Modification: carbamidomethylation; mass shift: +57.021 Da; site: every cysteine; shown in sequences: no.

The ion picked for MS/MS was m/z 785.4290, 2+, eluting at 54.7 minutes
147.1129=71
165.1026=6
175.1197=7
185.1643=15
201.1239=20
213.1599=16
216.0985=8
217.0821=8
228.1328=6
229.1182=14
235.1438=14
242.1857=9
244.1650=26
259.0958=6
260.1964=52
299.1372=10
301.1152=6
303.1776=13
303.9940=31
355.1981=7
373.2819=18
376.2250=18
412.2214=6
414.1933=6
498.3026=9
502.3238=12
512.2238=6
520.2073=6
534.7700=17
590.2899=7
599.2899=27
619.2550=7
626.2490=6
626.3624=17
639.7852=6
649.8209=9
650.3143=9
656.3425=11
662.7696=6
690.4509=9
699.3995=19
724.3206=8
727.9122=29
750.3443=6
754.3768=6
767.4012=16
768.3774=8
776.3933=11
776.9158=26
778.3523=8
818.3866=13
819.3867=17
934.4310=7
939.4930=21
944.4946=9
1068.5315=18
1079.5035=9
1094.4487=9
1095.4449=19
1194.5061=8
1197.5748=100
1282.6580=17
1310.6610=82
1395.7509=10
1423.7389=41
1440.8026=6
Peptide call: DIIRQPSEEEIIK
Estimated confidence: 99%
PTMs: none
Chemical formula: C68H116N18O24
Monoisotopic mass: 1568.8410 Da
Explained intensity: 58%
From protein: Astrocytic phosphoprotein PEA-15 (PEA15, Q0VCY8)
Protein's organism: Bos taurus
Observed mass: 1568.843 Da
Residues whose order the peaks leave open: I3-R4, P6-E8
Labelled peaks:
y1	147.1129
a2	201.1239
SE internal	217.0821
b2	229.1182
y2-H2O	242.1857
y2	260.1964
y3	373.2819
b4	498.3026
y4	502.3238
b9++	534.7700
b10-H2O++	590.2899
b10++	599.2899
b5	626.3624
y12++	727.9122
parent-NH3++	776.9158
b8	939.4930
y8	944.4946
b9	1068.5315
b10	1197.5748
a11	1282.6580
b11	1310.6610
a12	1395.7509
b12	1423.7389

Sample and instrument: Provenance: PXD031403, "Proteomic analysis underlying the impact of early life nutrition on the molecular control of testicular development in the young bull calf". The sample is from Bos taurus. Recorded for this sample: material: testes parenchyma. The sample was digested using trypsin. Acquired on Q Exactive with HCD.